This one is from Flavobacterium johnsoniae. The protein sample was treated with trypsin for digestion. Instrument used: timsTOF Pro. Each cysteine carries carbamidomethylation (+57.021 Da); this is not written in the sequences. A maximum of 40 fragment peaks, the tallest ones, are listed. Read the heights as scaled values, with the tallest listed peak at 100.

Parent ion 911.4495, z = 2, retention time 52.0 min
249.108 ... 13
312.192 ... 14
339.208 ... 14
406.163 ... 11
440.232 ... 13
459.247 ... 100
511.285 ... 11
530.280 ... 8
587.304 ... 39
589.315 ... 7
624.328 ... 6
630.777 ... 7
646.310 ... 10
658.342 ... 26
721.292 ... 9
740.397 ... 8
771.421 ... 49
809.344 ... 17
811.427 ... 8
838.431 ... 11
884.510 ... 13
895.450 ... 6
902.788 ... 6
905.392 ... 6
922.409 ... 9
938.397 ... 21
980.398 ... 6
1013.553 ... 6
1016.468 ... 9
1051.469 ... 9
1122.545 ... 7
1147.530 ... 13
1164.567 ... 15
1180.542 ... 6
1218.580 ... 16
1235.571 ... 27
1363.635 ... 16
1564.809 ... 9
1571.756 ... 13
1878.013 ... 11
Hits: {"FEEFANAEILAGAPITE": "99%"}
Molecular formula: C83H124N18O28; Precursor mass error: +0.7 ppm; Intensity explained: 69%; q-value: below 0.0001; Neutral mass: 1820.884 Da
What each peak is: 249.108 -> y2 | 312.192 -> int. PIT | 406.163 -> b3 | 459.247 -> y4 | 530.280 -> y5 | 587.304 -> y6 | 658.342 -> y7 | 721.292 -> b6-NH3 | 771.421 -> y8 | 809.344 -> b7 | 884.510 -> y9 | 938.397 -> b8 | 1013.553 -> y10 | 1051.469 -> b9 | 1147.530 -> b10-NH3 | 1164.567 -> b10 | 1218.580 -> b11-NH3 | 1235.571 -> b11 | 1363.635 -> b13